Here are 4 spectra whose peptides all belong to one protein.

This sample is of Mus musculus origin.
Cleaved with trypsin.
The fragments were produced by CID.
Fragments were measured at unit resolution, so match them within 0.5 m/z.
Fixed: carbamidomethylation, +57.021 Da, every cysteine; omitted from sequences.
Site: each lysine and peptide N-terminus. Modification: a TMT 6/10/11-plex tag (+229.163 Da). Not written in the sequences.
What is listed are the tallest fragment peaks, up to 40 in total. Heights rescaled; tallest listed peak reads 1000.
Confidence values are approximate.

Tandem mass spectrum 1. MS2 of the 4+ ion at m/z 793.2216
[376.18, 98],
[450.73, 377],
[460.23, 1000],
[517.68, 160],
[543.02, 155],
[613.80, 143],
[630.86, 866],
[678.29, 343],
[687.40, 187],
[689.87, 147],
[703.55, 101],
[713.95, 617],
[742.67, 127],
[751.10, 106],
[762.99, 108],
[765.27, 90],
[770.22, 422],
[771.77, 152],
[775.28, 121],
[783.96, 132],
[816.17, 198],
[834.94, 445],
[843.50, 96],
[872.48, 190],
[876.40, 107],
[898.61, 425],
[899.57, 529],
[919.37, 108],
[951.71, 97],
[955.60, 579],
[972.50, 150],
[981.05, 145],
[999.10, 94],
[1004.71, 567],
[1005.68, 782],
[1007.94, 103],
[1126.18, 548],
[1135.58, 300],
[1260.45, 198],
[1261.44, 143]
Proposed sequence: SLLKPSAAEAIEQLPEDWKK - 99%
Marked peaks:
[376.18, 98] y1+,
[450.73, 377] b4++,
[460.23, 1000] y3++,
[517.68, 160] unknown,
[543.02, 155] b6++,
[613.80, 143] b8++,
[630.86, 866] y6++,
[678.29, 343] b9++,
[687.40, 187] y7++,
[689.87, 147] unknown,
[703.55, 101] unknown,
[713.95, 617] b10++,
[742.67, 127] unknown,
[751.10, 106] unknown,
[762.99, 108] unknown,
[765.27, 90] unknown,
[770.22, 422] b11++,
[771.77, 152] unknown,
[775.28, 121] unknown,
[783.96, 132] unknown,
[816.17, 198] y9++,
[834.94, 445] b12++,
[843.50, 96] unknown,
[872.48, 190] y10++,
[876.40, 107] unknown,
[898.61, 425] unknown,
[899.57, 529] unknown,
[919.37, 108] y3+,
[951.71, 97] unknown,
[955.60, 579] b14++,
[972.50, 150] y12++,
[981.05, 145] unknown,
[999.10, 94] y13-H2O++,
[1004.71, 567] unknown,
[1005.68, 782] unknown,
[1007.94, 103] y13++,
[1126.18, 548] b17++,
[1135.58, 300] y16++,
[1260.45, 198] unknown,
[1261.44, 143] unknown

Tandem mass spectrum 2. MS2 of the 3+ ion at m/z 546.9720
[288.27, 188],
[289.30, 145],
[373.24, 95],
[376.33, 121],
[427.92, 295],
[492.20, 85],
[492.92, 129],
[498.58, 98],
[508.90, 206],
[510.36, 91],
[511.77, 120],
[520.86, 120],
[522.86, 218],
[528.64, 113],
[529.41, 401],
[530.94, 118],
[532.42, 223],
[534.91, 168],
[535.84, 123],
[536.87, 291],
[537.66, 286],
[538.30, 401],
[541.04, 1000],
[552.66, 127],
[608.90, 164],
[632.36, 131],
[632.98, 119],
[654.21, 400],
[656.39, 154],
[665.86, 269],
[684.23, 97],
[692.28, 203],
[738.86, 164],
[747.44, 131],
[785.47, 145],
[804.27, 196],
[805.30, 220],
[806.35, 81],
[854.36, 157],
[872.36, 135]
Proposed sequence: EALLESLGSHTPR - 99%
Marked peaks:
[288.27, 188] unknown,
[289.30, 145] unknown,
[373.24, 95] y3+,
[376.33, 121] unknown,
[427.92, 295] unknown,
[492.20, 85] y9++ or y4-H2O+,
[492.92, 129] unknown,
[498.58, 98] unknown,
[508.90, 206] unknown,
[510.36, 91] unknown,
[511.77, 120] unknown,
[520.86, 120] unknown,
[522.86, 218] unknown,
[528.64, 113] unknown,
[529.41, 401] unknown,
[530.94, 118] unknown,
[532.42, 223] unknown,
[534.91, 168] unknown,
[535.84, 123] unknown,
[536.87, 291] unknown,
[537.66, 286] unknown,
[538.30, 401] unknown,
[541.04, 1000] prec-H2O+++,
[552.66, 127] unknown,
[608.90, 164] unknown,
[632.36, 131] unknown,
[632.98, 119] unknown,
[654.21, 400] y6+,
[656.39, 154] b4+,
[665.86, 269] unknown,
[684.23, 97] b11++,
[692.28, 203] unknown,
[738.86, 164] unknown,
[747.44, 131] unknown,
[785.47, 145] b5+,
[804.27, 196] unknown,
[805.30, 220] unknown,
[806.35, 81] unknown,
[854.36, 157] y8+,
[872.36, 135] b6+

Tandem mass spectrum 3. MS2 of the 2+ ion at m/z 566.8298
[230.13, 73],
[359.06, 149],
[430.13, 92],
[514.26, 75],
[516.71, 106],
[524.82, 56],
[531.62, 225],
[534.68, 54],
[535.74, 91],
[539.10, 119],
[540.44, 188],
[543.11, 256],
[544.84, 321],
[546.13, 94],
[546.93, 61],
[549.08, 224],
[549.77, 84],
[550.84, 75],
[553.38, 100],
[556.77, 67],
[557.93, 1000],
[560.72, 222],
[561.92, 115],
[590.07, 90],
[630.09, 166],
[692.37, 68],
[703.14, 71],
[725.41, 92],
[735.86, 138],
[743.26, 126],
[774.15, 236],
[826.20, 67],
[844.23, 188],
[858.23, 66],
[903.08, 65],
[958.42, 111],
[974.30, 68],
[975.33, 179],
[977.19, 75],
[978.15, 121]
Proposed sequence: EALSLTNR - 99%
Marked peaks:
[230.13, 73] unknown,
[359.06, 149] b1+,
[430.13, 92] b2+,
[514.26, 75] unknown,
[516.71, 106] unknown,
[524.82, 56] unknown,
[531.62, 225] unknown,
[534.68, 54] unknown,
[535.74, 91] unknown,
[539.10, 119] unknown,
[540.44, 188] unknown,
[543.11, 256] b3+,
[544.84, 321] unknown,
[546.13, 94] unknown,
[546.93, 61] unknown,
[549.08, 224] unknown,
[549.77, 84] unknown,
[550.84, 75] unknown,
[553.38, 100] unknown,
[556.77, 67] unknown,
[557.93, 1000] prec-H2O++,
[560.72, 222] unknown,
[561.92, 115] unknown,
[590.07, 90] y5+,
[630.09, 166] b4+,
[692.37, 68] unknown,
[703.14, 71] y6+,
[725.41, 92] unknown,
[735.86, 138] unknown,
[743.26, 126] b5+,
[774.15, 236] y7+,
[826.20, 67] b6-H2O+,
[844.23, 188] b6+,
[858.23, 66] unknown,
[903.08, 65] unknown,
[958.42, 111] b7+,
[974.30, 68] unknown,
[975.33, 179] unknown,
[977.19, 75] unknown,
[978.15, 121] unknown

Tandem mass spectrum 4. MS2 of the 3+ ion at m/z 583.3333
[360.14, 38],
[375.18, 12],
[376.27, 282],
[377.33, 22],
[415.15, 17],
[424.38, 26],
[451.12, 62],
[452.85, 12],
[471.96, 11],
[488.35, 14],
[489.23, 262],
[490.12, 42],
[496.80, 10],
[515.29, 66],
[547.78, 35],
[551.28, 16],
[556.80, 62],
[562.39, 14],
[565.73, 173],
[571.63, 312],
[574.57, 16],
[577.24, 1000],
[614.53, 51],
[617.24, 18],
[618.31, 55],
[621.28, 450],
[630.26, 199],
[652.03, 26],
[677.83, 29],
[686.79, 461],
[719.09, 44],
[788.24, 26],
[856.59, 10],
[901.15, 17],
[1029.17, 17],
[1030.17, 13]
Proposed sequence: EQVSDLQTELK - 99%
Marked peaks:
[360.14, 38] y4++,
[375.18, 12] unknown,
[376.27, 282] y1+,
[377.33, 22] y1+ isotope,
[415.15, 17] unknown,
[424.38, 26] y5++,
[451.12, 62] b6++,
[452.85, 12] unknown,
[471.96, 11] unknown,
[488.35, 14] unknown,
[489.23, 262] y2+,
[490.12, 42] y2+ isotope,
[496.80, 10] unknown,
[515.29, 66] b7++,
[547.78, 35] unknown,
[551.28, 16] unknown,
[556.80, 62] b8-H2O++,
[562.39, 14] unknown,
[565.73, 173] b8++,
[571.63, 312] unknown,
[574.57, 16] unknown,
[577.24, 1000] prec-H2O+++,
[614.53, 51] unknown,
[617.24, 18] unknown,
[618.31, 55] y3+,
[621.28, 450] b9-H2O++,
[630.26, 199] b9++,
[652.03, 26] unknown,
[677.83, 29] b10-H2O++,
[686.79, 461] b10++,
[719.09, 44] unknown,
[788.24, 26] b5+,
[856.59, 10] unknown,
[901.15, 17] unknown,
[1029.17, 17] unknown,
[1030.17, 13] unknown

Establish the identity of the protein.
Serine/threonine-protein kinase LMTK2 (Lmtk2, Q3TYD6).

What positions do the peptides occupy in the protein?
EQVSDLQTELK (721-731), EALSLTNR (862-869), EALLESLGSHTPR (976-988), SLLKPSAAEAIEQLPEDWKK (1301-1320).

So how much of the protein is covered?
The protein has 1471 residues and they cover 52 of them (4%).